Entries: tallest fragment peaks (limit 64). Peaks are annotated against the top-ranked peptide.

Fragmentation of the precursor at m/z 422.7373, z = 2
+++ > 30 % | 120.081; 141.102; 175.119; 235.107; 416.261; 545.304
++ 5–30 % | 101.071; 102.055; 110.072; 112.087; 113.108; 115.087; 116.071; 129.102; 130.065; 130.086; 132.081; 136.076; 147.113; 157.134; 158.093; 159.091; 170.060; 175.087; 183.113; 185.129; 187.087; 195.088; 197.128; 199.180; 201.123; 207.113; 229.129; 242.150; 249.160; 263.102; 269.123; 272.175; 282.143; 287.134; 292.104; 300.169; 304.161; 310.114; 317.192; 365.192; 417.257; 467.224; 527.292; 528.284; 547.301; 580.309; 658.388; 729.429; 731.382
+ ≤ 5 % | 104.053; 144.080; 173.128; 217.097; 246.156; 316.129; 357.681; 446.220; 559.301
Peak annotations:
175.119	y1 +R
246.156	y2 +A
317.192	y3 +A
416.261	y4 +V
545.304	y5 +E
731.382	y6 +W
300.169	b2 +LW
528.284	b4 +EV
158.093	y1-NH3
229.129	y2-NH3
527.292	y5-H2O
357.681	y6-NH3++
272.175	a2
242.150	internal VAA
102.055	Imm-E
112.087	Imm-R-NH3
159.091	Imm-W
Leading candidate: LWEVAAR
Confidence: 0.99
Chemical formula: C39H61N11O10; Intensity explained: 40%; Bond coverage: 6 of 6; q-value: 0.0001; Observed mass: 843.460 Da

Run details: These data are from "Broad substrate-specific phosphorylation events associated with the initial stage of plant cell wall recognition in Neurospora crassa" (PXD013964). Origin (species): Neurospora crassa. The sample: strain: FGSC 2489; genotype: wild type; medium: Vogel's salts, pre-grown on 2% sucrose; treatment: glucomannodextrins; dose: 2 mM; time: 2 minute. Cleaved with trypsin. Run on Q Exactive.